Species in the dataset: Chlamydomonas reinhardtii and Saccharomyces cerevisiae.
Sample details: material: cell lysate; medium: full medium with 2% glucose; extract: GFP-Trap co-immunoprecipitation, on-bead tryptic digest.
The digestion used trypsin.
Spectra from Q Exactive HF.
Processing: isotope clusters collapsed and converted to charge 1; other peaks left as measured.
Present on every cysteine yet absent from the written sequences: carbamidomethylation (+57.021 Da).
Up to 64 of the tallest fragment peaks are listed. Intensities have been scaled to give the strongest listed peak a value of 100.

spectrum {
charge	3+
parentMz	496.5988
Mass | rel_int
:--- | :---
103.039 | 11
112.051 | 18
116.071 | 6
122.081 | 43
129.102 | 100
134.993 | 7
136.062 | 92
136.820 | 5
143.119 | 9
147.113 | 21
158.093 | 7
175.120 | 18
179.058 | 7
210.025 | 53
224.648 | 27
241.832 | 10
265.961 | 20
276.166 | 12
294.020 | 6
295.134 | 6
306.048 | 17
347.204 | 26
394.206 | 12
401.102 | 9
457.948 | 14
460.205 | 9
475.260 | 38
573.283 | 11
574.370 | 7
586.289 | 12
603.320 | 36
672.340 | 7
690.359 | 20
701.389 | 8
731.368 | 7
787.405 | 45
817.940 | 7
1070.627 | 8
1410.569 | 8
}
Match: KLTKDDPSQQATR
Confidence: near certain, 99%
Molecular formula: C61H106N20O23
Intensity explained: 33%
Assignments:
mz,ion
175.120,y1
276.166,y2
347.204,y3
475.260,y4
603.320,y5
690.359,y6
787.405,y7
394.206,y7²⁺
573.283,y10²⁺
701.389,b6
158.093,y1-NH3
586.289,y5-NH3
672.340,y6-H2O
460.205,int TKDD